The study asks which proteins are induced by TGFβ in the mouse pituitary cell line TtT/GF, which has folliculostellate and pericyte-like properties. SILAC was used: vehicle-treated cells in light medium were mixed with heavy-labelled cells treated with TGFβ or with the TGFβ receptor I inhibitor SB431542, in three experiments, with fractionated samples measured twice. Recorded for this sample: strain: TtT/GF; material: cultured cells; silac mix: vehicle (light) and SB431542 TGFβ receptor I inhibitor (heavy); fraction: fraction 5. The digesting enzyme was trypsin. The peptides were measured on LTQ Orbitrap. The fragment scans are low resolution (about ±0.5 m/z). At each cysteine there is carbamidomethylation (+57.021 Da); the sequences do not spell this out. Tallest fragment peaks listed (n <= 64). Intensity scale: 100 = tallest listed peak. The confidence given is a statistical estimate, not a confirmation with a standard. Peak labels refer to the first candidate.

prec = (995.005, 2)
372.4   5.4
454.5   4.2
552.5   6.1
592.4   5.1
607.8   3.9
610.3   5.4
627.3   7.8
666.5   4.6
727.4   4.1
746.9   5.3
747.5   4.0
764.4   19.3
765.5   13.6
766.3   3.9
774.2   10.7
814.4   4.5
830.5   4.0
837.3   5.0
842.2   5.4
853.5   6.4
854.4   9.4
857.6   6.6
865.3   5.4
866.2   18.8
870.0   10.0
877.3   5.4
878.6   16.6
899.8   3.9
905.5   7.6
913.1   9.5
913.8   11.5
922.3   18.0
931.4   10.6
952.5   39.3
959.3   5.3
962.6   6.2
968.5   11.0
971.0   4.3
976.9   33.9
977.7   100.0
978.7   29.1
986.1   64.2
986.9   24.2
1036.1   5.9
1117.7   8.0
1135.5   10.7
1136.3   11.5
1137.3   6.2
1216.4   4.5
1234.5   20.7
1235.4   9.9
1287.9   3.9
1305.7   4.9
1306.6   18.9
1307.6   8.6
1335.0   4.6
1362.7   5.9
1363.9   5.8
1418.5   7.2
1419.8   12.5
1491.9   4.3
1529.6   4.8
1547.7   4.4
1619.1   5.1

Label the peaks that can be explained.
y5-NH3 610.3
y5 627.3
b6-H2O 666.5
a7 727.4
y6 764.4
y13²⁺ 774.2
y14²⁺ 830.5
b8-NH3 837.3
b8 854.4
y15²⁺ 866.2
y7 877.3
b15²⁺ 878.6
prec-H2O²⁺ 986.1
y9-H2O 1117.7
y9 1135.5
y10 1234.5
y10 iso1 1235.4
y11 1305.7
b12 1362.7
b12 iso1 1363.9
y13-NH3 1529.6

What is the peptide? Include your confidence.
* EEAIQLAVEELHQQHSK	99%

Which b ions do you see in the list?
b8, b12 and b15.